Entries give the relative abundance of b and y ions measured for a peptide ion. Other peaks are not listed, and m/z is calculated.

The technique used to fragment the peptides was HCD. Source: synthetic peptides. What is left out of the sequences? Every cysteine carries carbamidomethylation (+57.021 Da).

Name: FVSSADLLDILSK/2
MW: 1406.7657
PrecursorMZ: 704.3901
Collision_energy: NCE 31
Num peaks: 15
147.11 9 y1
234.14 12 y2
247.14 54 b2
334.18 11 b3
347.23 10 y3
460.31 10 y4
575.34 14 y5
688.42 15 y6
801.51 11 y7
916.53 22 y8
987.57 18 y9
1074.60 17 y10
1161.64 100 y11
1260.70 5 y12
1261.67 3 b12

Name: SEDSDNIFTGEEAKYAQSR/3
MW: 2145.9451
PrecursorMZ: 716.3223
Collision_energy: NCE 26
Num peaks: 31
175.12 1 y1
217.08 38 b2
262.15 1 y2
332.11 14 b3
376.71 1 y6 2+
390.21 1 y3
412.22 2 y7 2+
419.14 3 b4
461.25 3 y4
476.75 2 y8 2+
534.17 4 b5
541.27 1 y9 2+
569.78 11 y10 2+
620.30 19 y11 2+
624.31 6 y5
648.21 2 b6
693.84 75 y12 2+
750.38 22 y13 2+
752.40 2 y6
761.29 5 b7
807.40 22 y14 2+
823.44 3 y7
864.91 20 y15 2+
908.43 35 y16 2+
952.48 3 y8
965.94 100 y17 2+
1030.46 2 y18 2+
1081.53 1 y9
1138.55 3 y10
1239.60 3 y11
1386.66 2 y12

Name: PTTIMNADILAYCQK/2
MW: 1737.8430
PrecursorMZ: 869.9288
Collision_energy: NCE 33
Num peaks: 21
147.11 39 y1
199.11 51 b2
275.17 19 y2
300.16 75 b3
413.24 56 b4
435.20 87 y3
598.27 82 y4
658.32 12 b6
669.30 100 y5
729.36 17 b7
782.39 60 y6
844.39 19 b8
895.47 38 y7
957.47 13 b9
1010.50 40 y8
1070.56 12 b10
1081.53 46 y9
1195.58 55 y10
1326.62 61 y11
1439.70 12 y12
1540.75 15 y13

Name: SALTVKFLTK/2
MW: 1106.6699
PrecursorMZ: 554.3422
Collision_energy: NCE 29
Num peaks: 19
147.11 31 y1
159.08 42 b2
248.16 32 y2
272.16 28 b3
361.24 8 y3
368.24 2 y6 2+
373.21 18 b4
418.77 27 y7 2+
472.28 8 b5
475.31 100 y8 2+
508.31 21 y4
510.83 22 y9 2+
636.41 37 y5
735.48 44 y6
747.44 13 b7
836.52 95 y7
860.52 17 b8
949.61 37 y8
961.57 11 b9

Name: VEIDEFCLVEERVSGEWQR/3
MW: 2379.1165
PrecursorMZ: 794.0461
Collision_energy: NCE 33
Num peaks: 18
175.12 29 y1
229.12 100 b2
245.13 10 y3 2+
342.20 6 b3
457.23 6 b4
489.26 11 y3
509.26 10 y8 2+
573.79 16 y9 2+
638.31 11 y10 2+
687.84 11 y11 2+
744.38 14 y12 2+
762.35 7 y6
824.40 32 y13 2+
897.93 41 y14 2+
962.45 47 y15 2+
1019.97 75 y16 2+
1076.51 64 y17 2+
1141.03 17 y18 2+

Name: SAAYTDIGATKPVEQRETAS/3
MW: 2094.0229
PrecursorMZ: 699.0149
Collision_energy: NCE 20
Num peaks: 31
106.05 3 y1
159.08 36 b2
177.09 2 y2
230.11 34 b3
393.18 15 b4
494.22 7 b5
508.75 11 y9 2+
540.27 2 b11 2+
572.80 5 y10 2+
609.25 5 b6
623.33 10 y11 2+
638.33 1 b13 2+
658.84 10 y12 2+
687.35 91 y13 2+
691.34 2 y6
722.34 9 b7
743.90 26 y14 2+
779.36 3 b8
801.41 41 y15 2+
820.38 2 y7
850.39 3 b9
851.93 100 y16 2+
909.46 8 b17 2+
933.47 73 y17 2+
951.44 5 b10
959.98 7 b18 2+
968.98 77 y18 2+
995.50 3 b19 2+
1004.50 1 y19 2+
1016.50 16 y9
1079.54 3 b11

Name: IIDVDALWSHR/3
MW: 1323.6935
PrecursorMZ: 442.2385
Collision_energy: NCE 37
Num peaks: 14
175.12 49 y1
227.18 9 b2
293.15 2 y4 2+
312.18 14 y2
342.20 8 b3
349.69 4 y5 2+
399.21 57 y3
442.72 2 y7 2+
585.29 100 y4
698.37 34 y5
769.41 42 y6
884.44 59 y7
983.51 9 y8
1098.53 7 y9

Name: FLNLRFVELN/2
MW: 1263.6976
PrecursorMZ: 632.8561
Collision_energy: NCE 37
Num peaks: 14
133.06 73 y1
246.14 15 y2
261.16 17 b2
375.20 11 b3
488.29 1 b4
644.39 25 b5
777.43 9 y6
791.46 17 b6
890.51 26 y7
890.52 26 b7
1004.55 35 y8
1019.57 100 b8
1117.64 5 y9
1132.65 6 b9

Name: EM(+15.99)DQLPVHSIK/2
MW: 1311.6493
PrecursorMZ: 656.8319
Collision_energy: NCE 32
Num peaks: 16
147.11 13 y1
260.20 5 y2
277.09 6 b2
340.71 1 y6 2+
347.23 15 y3
461.28 1 y8 2+
484.29 24 y4
520.17 4 b4
583.36 5 y5
592.31 4 y10 2+
633.25 4 b5
680.41 100 y6
793.49 21 y7
921.55 6 y8
966.43 1 b8
1036.58 22 y9

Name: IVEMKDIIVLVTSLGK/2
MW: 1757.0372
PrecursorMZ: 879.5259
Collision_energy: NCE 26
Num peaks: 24
147.11 8 y1
204.13 31 y2
213.16 45 b2
342.20 85 b3
404.25 38 y4
505.30 58 y5
601.34 10 b5
604.37 34 y6
627.38 17 b11 2+
643.41 10 y12 2+
708.93 35 y13 2+
716.36 59 b6
717.45 29 y7
773.45 76 y14 2+
816.52 43 y8
822.98 39 y15 2+
829.45 52 b7
929.60 59 y9
942.53 23 b8
1041.60 17 b9
1154.69 11 b10
1157.71 100 y11
1285.81 26 y12
1416.85 10 y13

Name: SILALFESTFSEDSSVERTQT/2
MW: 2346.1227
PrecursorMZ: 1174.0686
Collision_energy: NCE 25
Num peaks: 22
201.12 41 b2
248.12 8 y2
314.21 67 b3
385.24 100 b4
498.33 43 b5
505.27 29 y4
634.32 45 y5
645.40 26 b6
733.38 21 y6
774.44 22 b7
820.42 25 y7
907.45 45 y8
981.95 8 y17 2+
1022.47 39 y9
1151.52 36 y10
1238.55 93 y11
1385.62 55 y12
1486.67 31 y13
1573.70 68 y14
1702.74 36 y15
1849.81 35 y16
1998.97 8 b18